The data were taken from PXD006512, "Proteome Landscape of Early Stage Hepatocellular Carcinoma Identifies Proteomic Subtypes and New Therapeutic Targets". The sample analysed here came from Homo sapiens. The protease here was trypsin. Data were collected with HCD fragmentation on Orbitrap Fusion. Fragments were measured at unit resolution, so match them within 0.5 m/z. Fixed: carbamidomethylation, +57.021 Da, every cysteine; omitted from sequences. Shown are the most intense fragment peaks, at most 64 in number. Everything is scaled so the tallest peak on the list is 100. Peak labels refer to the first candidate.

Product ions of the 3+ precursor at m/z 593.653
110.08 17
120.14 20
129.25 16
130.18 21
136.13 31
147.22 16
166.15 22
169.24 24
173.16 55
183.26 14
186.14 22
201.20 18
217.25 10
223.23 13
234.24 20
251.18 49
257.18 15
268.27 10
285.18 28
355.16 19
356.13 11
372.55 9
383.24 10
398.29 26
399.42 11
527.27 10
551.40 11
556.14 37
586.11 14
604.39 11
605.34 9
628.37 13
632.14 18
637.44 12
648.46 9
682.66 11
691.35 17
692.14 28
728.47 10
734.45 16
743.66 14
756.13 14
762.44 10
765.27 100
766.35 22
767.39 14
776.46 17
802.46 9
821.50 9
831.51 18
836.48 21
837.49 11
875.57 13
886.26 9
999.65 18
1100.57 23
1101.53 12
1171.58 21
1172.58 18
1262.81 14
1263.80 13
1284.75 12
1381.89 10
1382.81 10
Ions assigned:
ion	m/z
H immonium	110.08
F immonium	120.14
Y immonium	136.13
y1+	147.22
a2+	223.23
b2+	251.18
y5++	285.18
y7++	383.24
b3+	398.29
y15+++ or b10++	556.14
y13++	691.35
b7-H2O+	762.44
y14++ or y7+	765.27
y8+	836.48
y8+ isotope	837.49
y9+	999.65
y10+	1100.57
y10+ isotope	1101.53
y11+	1171.58
y11+ isotope	1172.58
y12+	1284.75
y13+	1381.89
y13+ isotope	1382.81
Putative peptide: IHFPLATYAPVISAEK with a sodium ion in place of a proton (+21.982 Da); the site is not settled
Estimated confidence: strong
Close rivals: none found
Observed mass: 1777.937 Da